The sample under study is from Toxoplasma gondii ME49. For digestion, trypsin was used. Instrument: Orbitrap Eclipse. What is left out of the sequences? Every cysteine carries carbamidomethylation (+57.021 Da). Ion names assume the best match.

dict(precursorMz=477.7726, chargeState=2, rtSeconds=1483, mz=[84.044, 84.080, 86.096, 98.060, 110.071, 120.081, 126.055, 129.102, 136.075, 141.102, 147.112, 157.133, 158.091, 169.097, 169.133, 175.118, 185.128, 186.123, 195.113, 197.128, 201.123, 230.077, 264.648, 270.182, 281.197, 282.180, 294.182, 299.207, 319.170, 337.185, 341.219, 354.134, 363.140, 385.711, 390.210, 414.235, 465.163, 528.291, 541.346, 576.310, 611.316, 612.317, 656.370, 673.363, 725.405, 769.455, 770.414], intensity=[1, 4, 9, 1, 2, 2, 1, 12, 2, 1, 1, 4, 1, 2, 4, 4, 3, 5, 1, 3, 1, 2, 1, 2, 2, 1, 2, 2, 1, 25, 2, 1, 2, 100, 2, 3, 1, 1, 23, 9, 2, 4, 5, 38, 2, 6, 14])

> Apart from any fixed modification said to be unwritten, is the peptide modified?
No modification to report.

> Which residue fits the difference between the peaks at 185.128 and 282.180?
The difference is 97.052, which corresponds to proline (P), residue mass 97.053.

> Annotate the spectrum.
[(175.118, "y1"), (319.170, "y3"), (390.210, "y4"), (576.310, "y6"), (673.363, "y7"), (337.185, "y7(2+)"), (770.414, "y8"), (385.711, "y8(2+)"), (185.128, "b2"), (282.180, "b3"), (158.091, "y1-17"), (157.133, "a2"), (141.102, "AP-28 internal"), (169.097, "AP internal"), (169.133, "PV-28 internal"), (195.113, "PP internal"), (197.128, "PV internal"), (294.182, "PPV internal"), (86.096, "imm L/I")]

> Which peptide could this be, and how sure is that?
LAPPVSAGSR
Match probability: 99%
Another precursor seems to contribute: GKLDPVIGR/2 at m/z 477.79, with b2 186.123, b3 299.207, b4 414.235, y5 541.346, y6 656.370, y7 769.455